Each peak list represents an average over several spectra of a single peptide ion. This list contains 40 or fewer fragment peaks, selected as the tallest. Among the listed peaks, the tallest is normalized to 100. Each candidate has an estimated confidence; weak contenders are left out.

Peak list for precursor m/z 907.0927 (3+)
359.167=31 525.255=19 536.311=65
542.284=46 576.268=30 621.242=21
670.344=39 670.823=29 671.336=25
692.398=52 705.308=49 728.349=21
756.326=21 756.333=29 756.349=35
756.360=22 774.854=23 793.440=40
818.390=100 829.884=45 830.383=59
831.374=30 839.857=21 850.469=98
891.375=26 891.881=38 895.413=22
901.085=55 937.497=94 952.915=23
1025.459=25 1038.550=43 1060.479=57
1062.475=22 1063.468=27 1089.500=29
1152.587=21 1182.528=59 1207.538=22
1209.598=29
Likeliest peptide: GTAVNVQC[Carbamidomethyl]MVFGN[Deamidated]MGNTSGTGVLFTR (confidence 0.98)
Modified residues: carbamidomethylation on C8 and deamidation on N13
Molecular formula: C114H183N33O38S3
Backbone bonds with an ion: 15 of 25
Matched peaks:
ion	m/z
y4	536.311
y6 +GV	692.398
y7 +T	793.440
y8 +G	850.469
y9 +S	937.497
y10 +T	1038.550
y11 +N	1152.587
y12 +G	1209.598
y13^2+ +M	670.823
y14^2+ +N[Deamidated]	728.349
y19^2+	1025.459
y20^2+ +Q	1089.500
b6	542.284
b7 +Q	670.344
b8 +C[Carbamidomethyl]	830.383
b10 +MV	1060.479
b11 +F	1207.538
b6-NH3	525.255
p-H2O^3+	901.085
y13^2+ isotope	671.336
b8 isotope	831.374

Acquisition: The specimen is from Zea mays. Fragmentation was carried out by CID.